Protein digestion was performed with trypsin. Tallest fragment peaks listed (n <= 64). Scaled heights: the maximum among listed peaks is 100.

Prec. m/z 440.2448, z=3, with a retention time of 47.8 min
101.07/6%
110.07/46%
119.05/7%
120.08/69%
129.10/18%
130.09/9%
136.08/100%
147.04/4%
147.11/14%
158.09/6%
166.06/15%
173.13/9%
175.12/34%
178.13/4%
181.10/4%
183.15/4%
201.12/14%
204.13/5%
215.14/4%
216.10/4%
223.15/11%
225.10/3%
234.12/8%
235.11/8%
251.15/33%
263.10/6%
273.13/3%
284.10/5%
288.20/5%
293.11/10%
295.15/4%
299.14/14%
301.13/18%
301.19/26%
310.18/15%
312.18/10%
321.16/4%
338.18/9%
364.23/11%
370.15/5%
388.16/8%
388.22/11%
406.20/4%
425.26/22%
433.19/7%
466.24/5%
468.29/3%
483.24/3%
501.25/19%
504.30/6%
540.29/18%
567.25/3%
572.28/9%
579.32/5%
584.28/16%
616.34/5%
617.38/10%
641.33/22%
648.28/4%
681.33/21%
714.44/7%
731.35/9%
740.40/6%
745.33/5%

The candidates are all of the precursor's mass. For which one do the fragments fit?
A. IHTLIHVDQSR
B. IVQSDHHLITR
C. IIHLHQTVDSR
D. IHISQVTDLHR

IHISQVTDLHR, option D.

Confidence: near certain, 99%
Labelled peaks: 101.07 -> Q immonium; 110.07 -> H immonium; 158.09 -> y1-NH3; 175.12 -> y1; 223.15 -> a2; 251.15 -> b2; 295.15 -> y2-NH3; 312.18 -> y2; 338.18 -> int(HIS); 364.23 -> b3; 425.26 -> y3; 466.24 -> int(HISQ); 540.29 -> y4; 579.32 -> b5; 641.33 -> y5; 740.40 -> y6